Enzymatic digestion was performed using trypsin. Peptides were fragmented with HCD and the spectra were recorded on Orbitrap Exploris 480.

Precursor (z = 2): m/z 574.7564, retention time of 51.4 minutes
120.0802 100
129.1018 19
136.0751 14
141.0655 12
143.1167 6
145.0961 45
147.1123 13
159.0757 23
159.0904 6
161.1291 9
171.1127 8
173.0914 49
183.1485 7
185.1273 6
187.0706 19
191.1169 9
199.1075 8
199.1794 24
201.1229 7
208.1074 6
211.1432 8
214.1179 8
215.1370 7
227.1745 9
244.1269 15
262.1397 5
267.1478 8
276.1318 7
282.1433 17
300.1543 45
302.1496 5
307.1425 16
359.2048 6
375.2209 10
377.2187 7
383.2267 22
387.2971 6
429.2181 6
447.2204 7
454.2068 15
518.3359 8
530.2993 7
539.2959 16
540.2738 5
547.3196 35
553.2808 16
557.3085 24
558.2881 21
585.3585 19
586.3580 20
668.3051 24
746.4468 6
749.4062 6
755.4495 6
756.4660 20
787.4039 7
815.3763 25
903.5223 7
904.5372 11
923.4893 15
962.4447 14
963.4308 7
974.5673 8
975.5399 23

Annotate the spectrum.
147.1123 = y1, 307.1425 = y2, 454.2068 = y3, 553.2808 = y4, 668.3051 = y5, 815.3763 = y6, 962.4447 = y7, 187.0706 = b2, 129.1018 = y1-H2O, 159.0757 = a2, 120.0802 = imm(F)

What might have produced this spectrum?
GEFFDVFC[Carbamidomethyl]K (99%)

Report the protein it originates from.
Histone-lysine N-methyltransferase set-18 (set-18, Q8I4F7), residues 172 to 180.

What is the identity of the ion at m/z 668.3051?
The signal at m/z 668.3051 is annotated y5: the last 5 residues (DVFCK), charge 1+.

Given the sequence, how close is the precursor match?
Referenced to the computed m/z of 574.7577, the error is -2.2 ppm.